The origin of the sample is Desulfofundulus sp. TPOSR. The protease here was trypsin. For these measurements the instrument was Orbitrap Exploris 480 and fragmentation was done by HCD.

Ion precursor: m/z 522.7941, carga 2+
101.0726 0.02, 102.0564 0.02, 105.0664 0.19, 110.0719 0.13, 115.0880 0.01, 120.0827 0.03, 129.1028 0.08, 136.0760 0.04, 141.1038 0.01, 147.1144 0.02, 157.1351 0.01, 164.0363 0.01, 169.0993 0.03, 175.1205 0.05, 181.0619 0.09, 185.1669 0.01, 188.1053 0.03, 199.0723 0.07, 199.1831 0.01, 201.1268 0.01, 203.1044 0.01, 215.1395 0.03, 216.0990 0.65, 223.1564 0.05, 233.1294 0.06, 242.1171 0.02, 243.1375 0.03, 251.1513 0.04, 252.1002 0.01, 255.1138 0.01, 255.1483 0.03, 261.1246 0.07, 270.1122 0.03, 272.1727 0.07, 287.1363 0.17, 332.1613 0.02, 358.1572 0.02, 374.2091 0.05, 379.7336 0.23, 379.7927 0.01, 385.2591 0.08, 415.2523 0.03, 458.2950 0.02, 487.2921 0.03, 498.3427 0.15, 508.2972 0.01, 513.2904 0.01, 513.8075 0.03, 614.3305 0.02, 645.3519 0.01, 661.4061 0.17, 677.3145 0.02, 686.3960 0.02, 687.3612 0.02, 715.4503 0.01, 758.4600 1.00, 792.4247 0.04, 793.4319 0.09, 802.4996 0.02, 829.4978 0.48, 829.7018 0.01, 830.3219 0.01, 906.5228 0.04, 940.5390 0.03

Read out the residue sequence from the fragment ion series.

The precursor appears at m/z 522.7941 with charge 2+; its neutral mass is 1043.574 Da.

y series, read from the C-terminus, beginning at water plus a proton (19.018):
y1 175.1205: +156.1027 = R
y2 272.1727: +97.0522 = P
y3 385.2591: +113.0864 = L/I
y4 498.3427: +113.0836 = L/I
y5 661.4061: +163.0634 = Y
y6 758.4600: +97.0539 = P
y7 829.4978: +71.0378 = A
Mass difference, last y ion to MH+: 215.08 = a gap, perhaps N + T, or Q + S

Starting from a proton (1.007), the b series reads from the N-terminus:
b2 216.0990: +215.0917 = a gap, perhaps N + T, or Q + S
b3 287.1363: +71.0373 = A

That gives [gap 215.0917]APYLLPR; these steps do not settle the rest. Any L could be I.

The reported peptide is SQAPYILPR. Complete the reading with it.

SQ weighs 215.091, for the gap of 215.0917.
Its calculated mass is 1043.576 Da, and the precursor gives 1043.574.

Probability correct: 0.90
Ion assignments:
  101.0726 immonium Q
  136.0760 immonium Y
  141.1038 int AP-CO
  169.0993 int AP
  175.1205 y1
  188.1053 a2
  199.0723 b2-NH3
  216.0990 b2
  233.1294 int PY-CO
  255.1483 y2-NH3
  261.1246 int PY
  270.1122 b3-NH3
  272.1727 y2
  287.1363 b3
  332.1613 int APY
  374.2091 int PYI
  379.7336 y6++
  385.2591 y3
  415.2523 y7++
  487.2921 int PYIL
  498.3427 y4
  661.4061 y5
  758.4600 y6
  829.4978 y7
  940.5390 y8-NH3